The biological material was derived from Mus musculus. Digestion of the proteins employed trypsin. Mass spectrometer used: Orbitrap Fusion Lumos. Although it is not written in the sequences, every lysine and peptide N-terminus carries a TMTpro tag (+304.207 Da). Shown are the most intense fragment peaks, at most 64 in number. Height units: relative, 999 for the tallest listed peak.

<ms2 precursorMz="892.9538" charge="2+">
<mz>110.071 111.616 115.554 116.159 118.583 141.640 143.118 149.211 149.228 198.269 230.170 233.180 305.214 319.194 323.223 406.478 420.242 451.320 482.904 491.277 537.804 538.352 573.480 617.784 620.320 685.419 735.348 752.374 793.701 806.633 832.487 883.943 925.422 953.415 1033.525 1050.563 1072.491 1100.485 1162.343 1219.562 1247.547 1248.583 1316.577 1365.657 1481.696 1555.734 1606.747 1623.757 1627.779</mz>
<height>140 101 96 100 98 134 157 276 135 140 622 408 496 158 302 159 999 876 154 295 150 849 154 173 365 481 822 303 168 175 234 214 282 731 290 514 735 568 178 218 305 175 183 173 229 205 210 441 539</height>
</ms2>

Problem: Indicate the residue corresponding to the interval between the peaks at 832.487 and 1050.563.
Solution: Between the peaks lies a gap of 218.076, matching tryptophan (W) with dioxidation, for which the residue mass is 218.069.

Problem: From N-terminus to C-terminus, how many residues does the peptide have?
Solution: Number of residues: 9.

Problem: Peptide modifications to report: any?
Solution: Yes, this peptide carries dioxidation on W5.

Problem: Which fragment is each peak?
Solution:
- 420.242: b1
- 451.320: y1
- 538.352: y2
- 735.348: b4
- 1072.491: a6
- 953.415: b5
- 1100.485: b6
- 1050.563: y5
- 305.214: cleaved tag
- 685.419: y3
- 620.320: b3
- 1247.547: b7
- 491.277: b2
- 1033.525: y5-NH3
- 925.422: a5
- 832.487: y4
- 1219.562: a7
- 883.943: prec-H2O^2+
- 1316.577: b8-H2O
- 1365.657: y8

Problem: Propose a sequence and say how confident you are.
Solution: DAEDW(diox)FFSK, probable

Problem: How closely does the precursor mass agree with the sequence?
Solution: m/z calculated: 892.9530. Resulting error: +0.9 ppm.

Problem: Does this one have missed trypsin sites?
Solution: Missed sites: 0.

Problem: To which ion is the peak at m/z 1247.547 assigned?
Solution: At m/z 1247.547 the ion is b7, which denotes the first 7 residues (DAEDWFF), charge 1+.

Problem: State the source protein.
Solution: Keratin, type I cytoskeletal 17 (Krt17, Q9QWL7), residues 270 to 278 (shared; other genes: 1).